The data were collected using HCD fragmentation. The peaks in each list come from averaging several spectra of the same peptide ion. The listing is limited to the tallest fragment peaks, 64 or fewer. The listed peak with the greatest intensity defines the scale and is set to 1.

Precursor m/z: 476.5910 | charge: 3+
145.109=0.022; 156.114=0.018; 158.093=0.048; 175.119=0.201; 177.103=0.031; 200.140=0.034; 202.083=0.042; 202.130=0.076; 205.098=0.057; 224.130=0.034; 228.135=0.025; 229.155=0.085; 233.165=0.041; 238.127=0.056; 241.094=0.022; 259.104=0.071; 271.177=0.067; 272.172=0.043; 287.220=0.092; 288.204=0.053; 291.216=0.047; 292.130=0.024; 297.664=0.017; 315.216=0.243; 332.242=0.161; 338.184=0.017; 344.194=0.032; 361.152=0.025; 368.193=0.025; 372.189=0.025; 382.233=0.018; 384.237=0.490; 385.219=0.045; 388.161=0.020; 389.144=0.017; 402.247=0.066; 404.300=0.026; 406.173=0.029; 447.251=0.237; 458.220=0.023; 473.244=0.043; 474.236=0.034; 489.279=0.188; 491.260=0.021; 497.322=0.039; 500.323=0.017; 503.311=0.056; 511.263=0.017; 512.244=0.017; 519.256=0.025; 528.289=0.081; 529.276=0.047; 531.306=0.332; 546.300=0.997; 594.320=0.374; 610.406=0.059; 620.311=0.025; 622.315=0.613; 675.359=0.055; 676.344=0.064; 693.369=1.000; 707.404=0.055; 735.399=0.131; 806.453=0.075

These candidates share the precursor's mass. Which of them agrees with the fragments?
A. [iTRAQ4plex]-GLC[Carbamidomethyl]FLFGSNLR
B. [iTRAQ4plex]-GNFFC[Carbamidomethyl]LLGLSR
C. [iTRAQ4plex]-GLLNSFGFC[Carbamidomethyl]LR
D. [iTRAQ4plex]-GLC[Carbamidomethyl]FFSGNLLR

The answer is A. The matched b and y ions number 11 for A, 2 for B, 4 for C and 6 for D.

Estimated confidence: 99%
Matched peaks: 145.11 is tag ion, 158.09 is y1-NH3, 175.12 is y1, 177.10 is int FG-CO, 200.14 is int NL-CO, 202.08 is int SN, 202.13 is b1, 205.10 is int FG, 228.14 is int NL, 241.09 is int GSN-H2O, 259.10 is int GSN, 271.18 is y2-NH3, 287.22 is a2, 288.20 is y2, 292.13 is int FGS, 315.22 is b2, 338.18 is y6-H2O 2+, 372.19 is int GSNL, 384.24 is y3-H2O, 385.22 is y3-NH3, 402.25 is y3, 406.17 is int FGSN, 447.25 is a3, 489.28 is y4, 528.29 is y5-H2O, 529.28 is y5-NH3, 546.30 is y5, 594.32 is a4, 622.32 is b4, 675.36 is y6-H2O, 676.34 is y6-NH3, 693.37 is y6, 707.40 is a5, 735.40 is b5, 806.45 is y7